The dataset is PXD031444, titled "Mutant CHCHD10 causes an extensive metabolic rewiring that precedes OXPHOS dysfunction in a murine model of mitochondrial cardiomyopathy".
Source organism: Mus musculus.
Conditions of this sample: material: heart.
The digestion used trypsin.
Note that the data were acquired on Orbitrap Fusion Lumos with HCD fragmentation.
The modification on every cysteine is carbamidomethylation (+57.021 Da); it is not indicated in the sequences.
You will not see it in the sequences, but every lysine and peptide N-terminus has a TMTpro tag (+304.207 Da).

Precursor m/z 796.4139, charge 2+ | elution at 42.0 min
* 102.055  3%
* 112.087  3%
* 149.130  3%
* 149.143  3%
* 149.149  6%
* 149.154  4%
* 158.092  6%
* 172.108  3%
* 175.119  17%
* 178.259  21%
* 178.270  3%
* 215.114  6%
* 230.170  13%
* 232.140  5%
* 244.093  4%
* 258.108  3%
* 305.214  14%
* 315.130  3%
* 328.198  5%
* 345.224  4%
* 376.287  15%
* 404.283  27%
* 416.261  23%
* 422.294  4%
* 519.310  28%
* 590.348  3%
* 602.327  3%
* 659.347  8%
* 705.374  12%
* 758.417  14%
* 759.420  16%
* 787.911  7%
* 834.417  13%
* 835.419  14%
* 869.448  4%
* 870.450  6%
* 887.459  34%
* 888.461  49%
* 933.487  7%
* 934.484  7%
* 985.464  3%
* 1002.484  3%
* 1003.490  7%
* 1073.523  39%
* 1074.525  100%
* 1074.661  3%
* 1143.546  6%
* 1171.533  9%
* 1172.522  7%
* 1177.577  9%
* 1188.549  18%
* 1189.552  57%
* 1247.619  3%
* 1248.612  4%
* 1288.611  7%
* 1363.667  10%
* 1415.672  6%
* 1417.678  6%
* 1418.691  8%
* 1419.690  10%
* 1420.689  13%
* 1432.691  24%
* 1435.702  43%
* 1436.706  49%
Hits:
1. VN[Deamidated]ADEVGGEALGR - secure, 99%
PTMs: deamidation on N2
Chemical formula: C60[13C]7H111N17[15N]2O25
Calculated monoisotopic mass: 1590.8174 Da
Precursor mass error: -2.6 ppm
Share of listed intensity explained: 40%
Backbone bonds with an ion: 11 of 12
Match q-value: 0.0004
Neutral mass: 1590.813 Da
Residues the ladder does not order: G8-E9
Identified fragments: 102.055 (imm E) | 112.087 (imm R-NH3) | 158.092 (y1-NH3) | 175.119 (y1) | 215.114 (y2-NH3) | 232.140 (y2) | 244.093 (GGE internal) | 258.108 (GEA internal) | 305.214 (tag ion) | 315.130 (GGEA internal) | 328.198 (y3-NH3) | 345.224 (y3) | 376.287 (a1) | 404.283 (b1) | 416.261 (y4) | 519.310 (b2) | 590.348 (b3) | 602.327 (y6) | 659.347 (y7) | 705.374 (b4) | 758.417 (y8) | 834.417 (b5) | 869.448 (y9-H2O) | 887.459 (y9) | 933.487 (b6) | 934.484 (b6 isotope) | 985.464 (y10-NH3) | 1002.484 (y10) | 1073.523 (y11) | 1171.533 (y12-NH3) | 1188.549 (y12) | 1247.619 (b10) | 1248.612 (b10 isotope)